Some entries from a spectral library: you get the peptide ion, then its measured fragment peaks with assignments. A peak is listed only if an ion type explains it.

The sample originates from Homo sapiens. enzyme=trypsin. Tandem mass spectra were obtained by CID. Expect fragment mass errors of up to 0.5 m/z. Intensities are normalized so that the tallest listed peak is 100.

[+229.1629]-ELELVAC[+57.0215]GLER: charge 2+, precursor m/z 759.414
358.93 <17> [b1+]
600.99 <19> [b3+]
705.18 <17> [y6+]
714.12 <54> [b4+]
714.92 <14> [b4+ iso1]
750.31 <54> [precursor-H2O++]
813.31 <30> [b5+]
814.30 <15> [b5+ iso1]
884.58 <100> [b6+]
885.44 <54> [b6+ iso1]
899.41 <12> [y8-H2O+]
917.37 <36> [y8+]
1159.43 <15> [y10+]
Confidence in the match: very high